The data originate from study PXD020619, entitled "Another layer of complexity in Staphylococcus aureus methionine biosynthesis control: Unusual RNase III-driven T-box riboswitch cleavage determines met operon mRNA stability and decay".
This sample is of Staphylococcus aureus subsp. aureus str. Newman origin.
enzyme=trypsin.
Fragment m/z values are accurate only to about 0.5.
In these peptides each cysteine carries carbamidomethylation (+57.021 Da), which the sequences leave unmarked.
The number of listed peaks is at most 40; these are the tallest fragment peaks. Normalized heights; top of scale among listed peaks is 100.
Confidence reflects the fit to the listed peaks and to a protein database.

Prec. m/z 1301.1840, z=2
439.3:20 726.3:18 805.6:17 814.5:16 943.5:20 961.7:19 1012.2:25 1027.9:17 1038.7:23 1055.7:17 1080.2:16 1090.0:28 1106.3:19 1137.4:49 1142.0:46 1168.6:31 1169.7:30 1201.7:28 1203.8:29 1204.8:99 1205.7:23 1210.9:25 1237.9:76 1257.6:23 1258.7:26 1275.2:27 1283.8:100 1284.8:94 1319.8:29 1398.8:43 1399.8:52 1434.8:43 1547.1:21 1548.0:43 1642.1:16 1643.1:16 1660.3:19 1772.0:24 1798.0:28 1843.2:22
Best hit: SNKHIYAQIIDDNKGVTLAQASSK (confidence 90%)
Modified residues: none | Molecular formula: C112H185N33O38 | Mass error: -0.9 ppm | Protein's organism: Staphylococcus aureus | Order not fixed by the main ion series: N2-A7, Q8-I9, N13-K14, G15-V16, T17-K24
Interpreted peaks: 439.3: a4 | 805.6: y8 | 814.5: b7 | 961.7: y10 | 1038.7: b9-NH3 | 1055.7: b9 | 1168.6: b10 | 1203.8: y12 | 1257.6: y23 2+ | 1283.8: b11 | 1284.8: b11 iso1 | 1398.8: b12 | 1547.1: y15 | 1642.1: y16-H2O | 1643.1: y16-H2O iso1